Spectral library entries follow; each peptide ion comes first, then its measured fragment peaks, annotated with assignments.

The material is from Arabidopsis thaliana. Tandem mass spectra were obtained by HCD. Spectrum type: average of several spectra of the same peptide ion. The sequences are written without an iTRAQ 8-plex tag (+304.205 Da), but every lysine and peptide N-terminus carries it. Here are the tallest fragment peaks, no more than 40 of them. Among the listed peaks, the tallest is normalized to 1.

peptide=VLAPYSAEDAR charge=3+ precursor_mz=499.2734
    175.119 (1.00) "y1"
    246.156 (0.88) "y2"
    404.279 (0.83) "b1"
    703.338 (0.66)
    169.134 (0.64)
    473.284 (0.56)
    802.408 (0.51)
    259.093 (0.49)
    361.686 (0.40)
    899.456 (0.38)
    588.309 (0.35)
    517.364 (0.35) "b2"
    158.092 (0.29) "y1-NH3"
    648.292 (0.24) "y6"
    233.129 (0.24)
    136.076 (0.21) "imm Y"
    376.283 (0.20) "a1"
    201.183 (0.20)
    229.131 (0.20) "y2-NH3"
    184.497 (0.20)
    197.129 (0.19)
    811.359 (0.19) "y7"
    109.440 (0.19)
    361.584 (0.19)
    109.474 (0.18)
    163.097 (0.18)
    565.135 (0.18)
    109.458 (0.17)
    184.535 (0.17)
    255.144 (0.17)
    900.474 (0.17)
    588.407 (0.16) "b3"
    141.261 (0.15)
    232.197 (0.15)
    141.102 (0.14)
    361.884 (0.14)
    171.015 (0.14)
    157.097 (0.14)
    141.092 (0.14)
    403.279 (0.14)
Confidence: almost certain